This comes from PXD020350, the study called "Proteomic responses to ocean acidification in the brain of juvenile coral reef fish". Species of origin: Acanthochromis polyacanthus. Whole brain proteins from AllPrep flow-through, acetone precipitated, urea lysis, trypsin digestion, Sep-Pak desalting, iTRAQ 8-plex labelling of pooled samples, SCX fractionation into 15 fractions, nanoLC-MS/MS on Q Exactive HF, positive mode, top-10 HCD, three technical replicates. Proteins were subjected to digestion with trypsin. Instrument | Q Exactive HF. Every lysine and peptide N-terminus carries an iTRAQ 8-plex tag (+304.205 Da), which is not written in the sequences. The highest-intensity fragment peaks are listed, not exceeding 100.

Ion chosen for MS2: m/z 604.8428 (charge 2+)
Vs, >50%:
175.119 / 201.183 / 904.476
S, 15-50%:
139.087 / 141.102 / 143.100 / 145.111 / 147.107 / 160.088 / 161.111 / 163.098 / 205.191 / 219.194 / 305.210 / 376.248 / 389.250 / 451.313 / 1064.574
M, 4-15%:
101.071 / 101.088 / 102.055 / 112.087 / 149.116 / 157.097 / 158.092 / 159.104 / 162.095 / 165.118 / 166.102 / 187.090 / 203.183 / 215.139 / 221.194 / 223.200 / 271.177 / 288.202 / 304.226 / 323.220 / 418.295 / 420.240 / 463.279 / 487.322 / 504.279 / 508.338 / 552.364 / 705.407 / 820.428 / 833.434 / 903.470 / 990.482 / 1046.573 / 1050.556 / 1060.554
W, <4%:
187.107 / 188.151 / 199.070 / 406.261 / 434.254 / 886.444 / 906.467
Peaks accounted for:
* 102.06 = imm E
* 112.09 = imm R-NH3
* 158.09 = y1-NH3
* 175.12 = y1
* 271.18 = y2-NH3
* 288.20 = y2
* 305.21 = cleaved tag
* 376.25 = b1
* 389.25 = y3
* 463.28 = b2
* 504.28 = y4
* 705.41 = b4
* 820.43 = b5
* 833.43 = y7
* 903.47 = b6-H2O
Putative IDs:
1. ASLEDTLR (almost certain)
Modified residues: only the fixed ones
Formula: C44[13C]7H89N14[15N]O18
Backbone bonds with an ion: 6 of 7
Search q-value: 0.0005
Protein: Keratin 18b (A0A3Q1GQN8)
Order not fixed by the main ion series: L3-E4